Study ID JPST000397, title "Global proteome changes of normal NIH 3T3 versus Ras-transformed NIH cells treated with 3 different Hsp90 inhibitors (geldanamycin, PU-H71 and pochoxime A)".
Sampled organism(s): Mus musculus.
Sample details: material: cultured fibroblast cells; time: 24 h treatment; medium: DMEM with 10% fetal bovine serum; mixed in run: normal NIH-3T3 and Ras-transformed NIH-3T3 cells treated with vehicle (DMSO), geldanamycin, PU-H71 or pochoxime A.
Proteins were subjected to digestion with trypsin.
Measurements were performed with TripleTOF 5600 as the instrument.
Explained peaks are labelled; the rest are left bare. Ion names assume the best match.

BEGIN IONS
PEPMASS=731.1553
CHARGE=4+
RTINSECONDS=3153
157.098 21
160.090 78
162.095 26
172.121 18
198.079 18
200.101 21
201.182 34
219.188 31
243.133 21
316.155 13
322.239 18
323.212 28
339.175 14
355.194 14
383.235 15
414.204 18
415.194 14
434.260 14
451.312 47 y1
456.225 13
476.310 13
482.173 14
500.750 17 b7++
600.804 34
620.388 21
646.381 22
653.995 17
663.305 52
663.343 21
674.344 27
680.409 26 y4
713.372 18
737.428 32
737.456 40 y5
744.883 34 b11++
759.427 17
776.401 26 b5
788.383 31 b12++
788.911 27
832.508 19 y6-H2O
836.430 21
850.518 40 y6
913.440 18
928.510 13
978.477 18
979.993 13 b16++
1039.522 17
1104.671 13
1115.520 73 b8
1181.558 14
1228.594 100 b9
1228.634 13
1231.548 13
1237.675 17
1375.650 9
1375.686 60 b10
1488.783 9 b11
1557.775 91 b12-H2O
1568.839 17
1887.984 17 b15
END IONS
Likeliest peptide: (itraq8)-DGADIHSDLFISIAQAILGGTAK(itraq8)
Est. probability: 0.99
PTMs: an iTRAQ 8-plex tag on the N-terminus and an iTRAQ 8-plex tag on K23
Explained intensity: 41%
Protein: DnaJ homolog subfamily A member 3, mitochondrial (Dnaja3, Q99M87)
Taxon: Mus musculus
Neutral mass: 2920.592 Da